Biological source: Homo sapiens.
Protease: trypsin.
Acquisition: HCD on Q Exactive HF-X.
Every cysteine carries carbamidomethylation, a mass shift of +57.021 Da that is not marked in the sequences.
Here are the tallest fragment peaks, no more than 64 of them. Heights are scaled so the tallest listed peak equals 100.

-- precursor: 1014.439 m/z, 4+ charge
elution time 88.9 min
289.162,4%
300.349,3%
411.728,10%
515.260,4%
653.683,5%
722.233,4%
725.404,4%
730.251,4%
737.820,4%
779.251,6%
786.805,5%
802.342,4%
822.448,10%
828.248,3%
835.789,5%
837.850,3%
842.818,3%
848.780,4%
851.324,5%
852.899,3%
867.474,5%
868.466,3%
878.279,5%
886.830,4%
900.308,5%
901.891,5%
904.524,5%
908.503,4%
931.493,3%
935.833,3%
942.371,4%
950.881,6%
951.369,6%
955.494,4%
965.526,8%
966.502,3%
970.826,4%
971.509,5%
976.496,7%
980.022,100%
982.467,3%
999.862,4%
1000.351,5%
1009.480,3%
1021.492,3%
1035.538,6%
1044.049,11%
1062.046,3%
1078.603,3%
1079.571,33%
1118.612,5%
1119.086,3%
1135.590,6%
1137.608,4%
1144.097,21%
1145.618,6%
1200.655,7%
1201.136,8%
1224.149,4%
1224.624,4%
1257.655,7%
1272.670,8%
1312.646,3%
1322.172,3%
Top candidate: SKKS(+79.97)AS(+79.97)S(+79.97)ES(+79.97)EAENLEAQPQSTVRPEEIPPIPENR, probability 20%; S(+79.97)KKS(+79.97)AS(+79.97)SES(+79.97)EAENLEAQPQSTVRPEEIPPIPENR, probability 15%; S(+79.97)KKS(+79.97)ASS(+79.97)ES(+79.97)EAENLEAQPQSTVRPEEIPPIPENR, probability 15%; S(+79.97)KKS(+79.97)AS(+79.97)S(+79.97)ESEAENLEAQPQSTVRPEEIPPIPENR, probability 15%
The site of the modification is ambiguous.
Neutral mass: 4053.727 Da
Identified fragments, taking the likeliest candidate:
y17^2+ 980.022
y19^2+ 1079.571
y20^2+ 1144.097
y18^2+ 1044.049
y7 822.448
y7^2+ 411.728
y11-H2O 1272.670
y22^2+ 1257.655
y20-NH3^2+ 1135.590
y18-NH3^2+ 1035.538
b13-H3PO4^2+ 779.251
y17^3+ 653.683
y15^2+ 867.474
b15-H3PO4^2+ 900.308
y17-NH3^2+ 971.509
b14-H3PO4^2+ 835.789
b17-H3PO4^2+ 999.862
y6 725.404
y2 289.162
y4 515.260
b12-H3PO4^2+ 722.233
b16-H3PO4^2+ 935.833
b13^2+ 828.248
y23^2+ 1322.172
y16^2+ 931.493